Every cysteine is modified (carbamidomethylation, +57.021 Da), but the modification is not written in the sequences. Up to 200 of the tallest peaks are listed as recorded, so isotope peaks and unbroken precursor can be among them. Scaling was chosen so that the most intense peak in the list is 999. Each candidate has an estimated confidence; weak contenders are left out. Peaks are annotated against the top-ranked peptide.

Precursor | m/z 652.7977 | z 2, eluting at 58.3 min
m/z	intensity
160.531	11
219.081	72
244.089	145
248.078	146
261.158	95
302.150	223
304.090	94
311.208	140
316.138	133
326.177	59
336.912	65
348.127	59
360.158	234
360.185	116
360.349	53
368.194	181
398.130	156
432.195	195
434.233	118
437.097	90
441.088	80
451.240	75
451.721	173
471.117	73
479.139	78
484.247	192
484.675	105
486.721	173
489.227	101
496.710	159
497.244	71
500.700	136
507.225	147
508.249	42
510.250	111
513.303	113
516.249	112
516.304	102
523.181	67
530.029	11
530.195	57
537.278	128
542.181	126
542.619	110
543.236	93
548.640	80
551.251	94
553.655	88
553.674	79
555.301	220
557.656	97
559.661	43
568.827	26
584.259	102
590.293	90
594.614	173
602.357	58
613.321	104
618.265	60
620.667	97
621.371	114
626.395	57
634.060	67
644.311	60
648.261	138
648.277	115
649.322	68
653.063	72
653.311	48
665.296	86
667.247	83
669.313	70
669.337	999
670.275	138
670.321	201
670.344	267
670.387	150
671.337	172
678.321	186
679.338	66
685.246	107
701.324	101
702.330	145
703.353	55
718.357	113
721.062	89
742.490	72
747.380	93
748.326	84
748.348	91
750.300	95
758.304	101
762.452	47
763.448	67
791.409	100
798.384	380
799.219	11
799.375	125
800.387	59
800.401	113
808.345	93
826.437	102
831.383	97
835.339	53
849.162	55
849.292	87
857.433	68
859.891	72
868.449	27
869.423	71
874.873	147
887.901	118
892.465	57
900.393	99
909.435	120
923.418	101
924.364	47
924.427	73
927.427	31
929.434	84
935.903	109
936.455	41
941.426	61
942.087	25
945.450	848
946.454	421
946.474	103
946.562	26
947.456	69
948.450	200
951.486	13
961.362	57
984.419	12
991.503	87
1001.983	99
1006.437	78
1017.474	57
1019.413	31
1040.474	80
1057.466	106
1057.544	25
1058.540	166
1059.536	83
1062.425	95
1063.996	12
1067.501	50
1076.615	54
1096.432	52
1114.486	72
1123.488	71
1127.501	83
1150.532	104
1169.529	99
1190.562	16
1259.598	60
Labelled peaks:
244.089: internal EGG
302.150: y2+
360.158: b3+
507.225: b4+
555.301: y4+
618.265: b5-H2O+
669.337: y6+
670.344: y6+ M+1
750.300: b7+
798.384: y7+
927.427: y8-H2O+
945.450: y8+
946.454: y8+ M+1
947.456: y8+ M+2
Hits:
1. EMVFEGGPRPW | 95%
Modifications: none
Molecular formula: C60H85N15O16S
Calculated mass: 1303.6019 Da
Precursor error: -16.2 ppm
Bonds covered: 5 of 10
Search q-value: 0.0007
Neutral mass: 1303.581 Da
Residues whose order the peaks leave open: E1-V3, P8-R9, P10-W11

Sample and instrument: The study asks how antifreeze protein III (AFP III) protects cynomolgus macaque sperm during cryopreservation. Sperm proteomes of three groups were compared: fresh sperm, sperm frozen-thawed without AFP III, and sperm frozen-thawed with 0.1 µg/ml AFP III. Recorded for this sample: organism: Macaca fascicularis; material: sperm. The digesting enzyme was trypsin. Measurements were performed with timsTOF Pro as the instrument.